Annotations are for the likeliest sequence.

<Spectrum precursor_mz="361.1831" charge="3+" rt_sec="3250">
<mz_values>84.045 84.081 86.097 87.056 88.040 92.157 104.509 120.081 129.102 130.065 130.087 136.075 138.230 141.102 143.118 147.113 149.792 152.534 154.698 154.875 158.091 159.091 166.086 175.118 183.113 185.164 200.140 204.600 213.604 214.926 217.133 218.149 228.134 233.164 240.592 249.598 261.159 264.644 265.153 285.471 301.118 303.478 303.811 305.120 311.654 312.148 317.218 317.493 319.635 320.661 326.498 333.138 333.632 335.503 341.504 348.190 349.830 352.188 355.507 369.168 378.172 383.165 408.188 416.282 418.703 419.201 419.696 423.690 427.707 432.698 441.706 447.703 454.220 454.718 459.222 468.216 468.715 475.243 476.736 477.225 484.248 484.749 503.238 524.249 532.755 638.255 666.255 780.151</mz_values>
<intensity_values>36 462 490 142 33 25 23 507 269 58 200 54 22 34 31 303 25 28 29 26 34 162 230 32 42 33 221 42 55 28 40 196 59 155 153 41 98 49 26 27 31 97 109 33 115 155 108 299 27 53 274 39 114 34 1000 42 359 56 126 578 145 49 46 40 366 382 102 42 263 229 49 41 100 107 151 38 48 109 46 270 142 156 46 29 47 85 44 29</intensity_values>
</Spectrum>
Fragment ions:
| m/z | ion |
|---|---|
| 84.081 | Imm-K-NH3 |
| 86.097 | Imm-L/I |
| 87.056 | a(1) |
| 129.102 | y(1)-H2O |
| 130.087 | y(1)-NH3 |
| 147.113 | y(1) |
| 159.091 | Imm-W |
| 200.140 | a(2) |
| 218.149 | y(2) |
| 228.134 | b(2) |
| 285.471 | y(7)^3 |
| 317.218 | y(3) |
| 355.507 | parent-NH3^3 |
| 369.168 | y(6)-H2O^2 |
| 378.172 | y(6)^2 |
| 416.282 | y(4) |
| 418.703 | y(7)-H2O^2 |
| 427.707 | y(7)^2 |
| 475.243 | y(8)-H2O^2 |
| 484.248 | y(8)^2 |
| 484.749 | y(8)^2+i |
| 638.255 | a(5) |
| 666.255 | b(5) |
Suggested sequence: NLVDWVVAK and a calcium ion in place of two protons (+37.947 Da), position not fixed by the fragments
Match confidence: 0.90
Other contenders: none close
Organism: Psylliodes chrysocephalus
Observed mass: 1080.527 Da

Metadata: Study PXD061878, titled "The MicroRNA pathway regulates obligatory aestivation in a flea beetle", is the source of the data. Material from Psylliodes chrysocephalus was analysed. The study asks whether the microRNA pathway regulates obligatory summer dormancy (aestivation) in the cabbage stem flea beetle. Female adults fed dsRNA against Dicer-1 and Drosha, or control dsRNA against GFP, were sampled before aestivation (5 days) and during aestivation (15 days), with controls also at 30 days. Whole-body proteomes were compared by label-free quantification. Conditions of this sample: material: whole body, adult females (pool of 4). The protein sample was treated with trypsin for digestion. Instrument and fragmentation method: Q Exactive, HCD.